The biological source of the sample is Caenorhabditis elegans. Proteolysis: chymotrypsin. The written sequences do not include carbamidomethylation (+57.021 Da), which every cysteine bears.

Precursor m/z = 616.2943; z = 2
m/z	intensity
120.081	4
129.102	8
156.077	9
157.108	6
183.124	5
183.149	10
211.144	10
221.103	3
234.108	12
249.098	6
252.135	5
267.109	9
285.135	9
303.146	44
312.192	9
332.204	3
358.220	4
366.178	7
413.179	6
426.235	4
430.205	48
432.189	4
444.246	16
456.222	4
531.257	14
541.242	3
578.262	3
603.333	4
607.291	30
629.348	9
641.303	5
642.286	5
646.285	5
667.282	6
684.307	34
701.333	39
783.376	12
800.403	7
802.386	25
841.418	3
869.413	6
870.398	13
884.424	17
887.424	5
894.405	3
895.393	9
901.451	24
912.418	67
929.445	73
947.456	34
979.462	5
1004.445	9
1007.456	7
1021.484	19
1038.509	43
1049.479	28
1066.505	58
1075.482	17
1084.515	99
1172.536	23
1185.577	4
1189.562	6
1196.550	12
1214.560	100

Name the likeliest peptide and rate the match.
RASDRDVEHF
Reliability: 99%

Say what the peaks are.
[(120.081, "F immonium"), (249.098, "int. EH-18"), (267.109, "int. EH"), (285.135, "y2-18"), (303.146, "y2"), (366.178, "int. VEH"), (413.179, "b4-17"), (430.205, "b4"), (432.189, "y3"), (456.222, "b8-18^2"), (531.257, "y4"), (607.291, "prec-18^2"), (646.285, "y5"), (684.307, "b6-17"), (701.333, "b6"), (783.376, "b7-17"), (800.403, "b7"), (802.386, "y6"), (901.451, "a8"), (912.418, "b8-17"), (929.445, "b8"), (1004.445, "y8"), (1038.509, "a9"), (1049.479, "b9-17"), (1066.505, "b9"), (1075.482, "y9")]

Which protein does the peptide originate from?
Probable splicing factor, arginine/serine-rich 2 (rsp-2, Q23120), residues 12 to 21.

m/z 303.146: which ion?
m/z 303.146 is due to y2, that is, the last 2 residues (HF), charge 1+.

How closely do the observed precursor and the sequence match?
theoretical_mz=616.2944; error=-0.1 ppm.

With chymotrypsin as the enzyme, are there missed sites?
Count: 0.